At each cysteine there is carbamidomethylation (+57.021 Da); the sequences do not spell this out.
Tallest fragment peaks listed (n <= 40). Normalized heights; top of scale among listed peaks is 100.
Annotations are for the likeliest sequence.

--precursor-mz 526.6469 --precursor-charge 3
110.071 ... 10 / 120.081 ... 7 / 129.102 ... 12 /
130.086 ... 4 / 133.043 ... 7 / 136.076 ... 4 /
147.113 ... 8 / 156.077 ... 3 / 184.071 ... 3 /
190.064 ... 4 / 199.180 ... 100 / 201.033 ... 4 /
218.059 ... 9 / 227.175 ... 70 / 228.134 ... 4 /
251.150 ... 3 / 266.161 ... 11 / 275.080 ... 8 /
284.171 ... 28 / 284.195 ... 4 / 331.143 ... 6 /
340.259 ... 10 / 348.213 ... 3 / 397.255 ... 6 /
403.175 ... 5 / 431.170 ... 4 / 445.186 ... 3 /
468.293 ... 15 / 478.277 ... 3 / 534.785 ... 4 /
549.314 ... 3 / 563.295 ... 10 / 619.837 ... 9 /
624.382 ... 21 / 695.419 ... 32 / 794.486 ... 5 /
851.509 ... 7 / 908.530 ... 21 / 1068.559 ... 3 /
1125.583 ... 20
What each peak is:
ion	m/z
y(1)	147.113
y(2)	284.171
y(3)	397.255
y(4)	468.293
y(6)	624.382
y(7)	695.419
y(7)^2	348.213
y(8)	794.486
y(9)	851.509
y(10)	908.530
y(11)	1068.559
y(11)^2	534.785
y(12)	1125.583
y(12)^2	563.295
y(13)^2	619.837
b(2)	227.175
b(3)	340.259
y(1)-H2O	129.102
y(1)-NH3	130.086
y(2)-H2O	266.161
a(2)	199.180
internal GC-CO	190.064
internal GC	218.059
internal GVA	228.134
internal IH	251.150
internal GCG	275.080
internal IIG	284.195
internal IGC	331.143
immonium H	110.071
immonium C(cam)	133.043
Peptide call: LLIIGCGGVAGVAIHK
Probability: 0.99
Mods: only the fixed ones
Precursor error: +4.1 ppm
Explained intensity: 92%
Backbone bonds with an ion: 13 of 15
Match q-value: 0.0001
Protein's organism: Roseburia intestinalis
Neutral mass: 1576.919 Da

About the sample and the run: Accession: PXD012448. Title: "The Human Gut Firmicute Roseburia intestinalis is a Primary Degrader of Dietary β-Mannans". Organism(s): Roseburia intestinalis L1-82. Experimental condition: strain: L1-82; genome: PRJNA30005; medium: YCFA with 0.5% glucose; time: mid-exponential phase. Proteins were proteolysed with trypsin. The peptide ions were fragmented by HCD; the mass spectrometer was Q Exactive.